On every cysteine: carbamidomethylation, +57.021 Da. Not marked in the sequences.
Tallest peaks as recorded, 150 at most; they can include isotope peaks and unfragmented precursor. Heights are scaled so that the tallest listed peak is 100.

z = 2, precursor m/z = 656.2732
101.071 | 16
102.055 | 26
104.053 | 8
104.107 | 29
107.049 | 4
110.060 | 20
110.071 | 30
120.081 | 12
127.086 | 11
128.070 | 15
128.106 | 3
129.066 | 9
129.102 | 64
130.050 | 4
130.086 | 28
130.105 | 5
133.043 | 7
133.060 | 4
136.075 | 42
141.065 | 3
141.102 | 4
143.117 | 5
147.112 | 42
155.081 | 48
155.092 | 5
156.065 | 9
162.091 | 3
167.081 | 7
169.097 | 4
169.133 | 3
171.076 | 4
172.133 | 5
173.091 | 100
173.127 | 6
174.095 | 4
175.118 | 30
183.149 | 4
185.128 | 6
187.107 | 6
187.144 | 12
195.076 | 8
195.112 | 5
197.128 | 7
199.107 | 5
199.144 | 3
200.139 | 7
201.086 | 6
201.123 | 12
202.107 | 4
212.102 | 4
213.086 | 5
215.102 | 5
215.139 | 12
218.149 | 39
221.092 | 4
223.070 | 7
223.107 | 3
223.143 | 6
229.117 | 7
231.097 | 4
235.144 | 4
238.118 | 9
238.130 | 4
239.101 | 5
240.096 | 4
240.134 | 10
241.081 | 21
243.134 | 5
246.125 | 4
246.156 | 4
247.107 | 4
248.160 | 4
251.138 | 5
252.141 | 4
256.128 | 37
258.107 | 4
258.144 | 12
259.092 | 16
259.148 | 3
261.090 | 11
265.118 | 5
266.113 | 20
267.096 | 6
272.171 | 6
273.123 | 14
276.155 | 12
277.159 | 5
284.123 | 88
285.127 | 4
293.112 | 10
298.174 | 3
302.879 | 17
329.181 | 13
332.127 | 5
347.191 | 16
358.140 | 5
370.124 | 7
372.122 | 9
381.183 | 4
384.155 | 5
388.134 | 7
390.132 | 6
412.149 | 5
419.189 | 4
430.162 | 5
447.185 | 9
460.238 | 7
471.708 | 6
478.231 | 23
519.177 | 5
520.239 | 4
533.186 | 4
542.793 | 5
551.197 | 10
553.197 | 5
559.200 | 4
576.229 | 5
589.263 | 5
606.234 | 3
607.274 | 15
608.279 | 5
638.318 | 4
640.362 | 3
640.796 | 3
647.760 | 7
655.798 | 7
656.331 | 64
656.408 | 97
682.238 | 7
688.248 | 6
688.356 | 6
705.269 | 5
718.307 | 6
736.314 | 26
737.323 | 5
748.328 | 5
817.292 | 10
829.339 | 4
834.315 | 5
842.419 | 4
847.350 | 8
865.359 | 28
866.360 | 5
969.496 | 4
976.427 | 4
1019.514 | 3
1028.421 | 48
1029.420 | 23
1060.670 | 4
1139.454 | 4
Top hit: [Delta:H(2)C(2)]-EQYEEEMEAK
Probability: 0.90
Close rivals: none in contention
Modifications: an acetaldehyde adduct on the N-terminus; Calculated monoisotopic mass: 1310.5336 Da; Error: -1.4 ppm; Intensity explained: 56%; Source protein: Myosin-6 (Myh6, Q02566); Taxon: Mus musculus; Measured neutral mass: 1310.532 Da
Fragment matches: 147.112 y(1), 218.149 y(2), 347.191 y(3), 478.231 y(4), 607.274 y(5), 736.314 y(6), 865.359 y(7), 1028.421 y(8), 156.065 b(1), 284.123 b(2), 447.185 b(3), 576.229 b(4), 705.269 b(5), 834.315 b(6), 129.102 y(1)-H2O, 130.086 y(1)-NH3, 200.139 y(2)-H2O, 201.123 y(2)-NH3, 329.181 y(3)-H2O, 589.263 y(5)-H2O, 718.307 y(6)-H2O, 847.350 y(7)-H2O, 1139.454 y(9)-NH3, 266.113 b(2)-H2O, 267.096 b(2)-NH3, 430.162 b(3)-NH3, 559.200 b(4)-NH3, 688.248 b(5)-NH3, 817.292 b(6)-NH3, 128.070 a(1), 256.128 a(2), 419.189 a(3), 647.760 precursor-NH3++, 173.091 internal-EA-CO, 201.086 internal-EA, 231.097 internal-EE-CO, 241.081 internal-EE-H2O, 259.092 internal-EE, 261.090 internal-EM, 265.118 internal-YE-CO, 293.112 internal-YE, 332.127 internal-MEA, 370.124 internal-EEE-H2O, 372.122 internal-EEM-H2O, 388.134 internal-EEE, 390.132 internal-EEM, 519.177 internal-EEEM, 551.197 internal-YEEE, 101.071 Q immonium, 102.055 E immonium, 104.053 M immonium, 136.075 Y immonium, 130.105 y(1)-H2O iso1, 174.095 internal-EA-CO iso1, 285.127 b(2) iso1, 608.279 y(5) iso1, 737.323 y(6) iso1, 866.360 y(7) iso1, 1029.420 y(8) iso1

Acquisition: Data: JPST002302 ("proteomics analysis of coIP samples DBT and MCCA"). The origin of the sample is Mus musculus. Sample details: genotype: wild type; treatment: anti-MCCA antibody pull-down. Protease: trypsin. Measured on Q Exactive (HCD).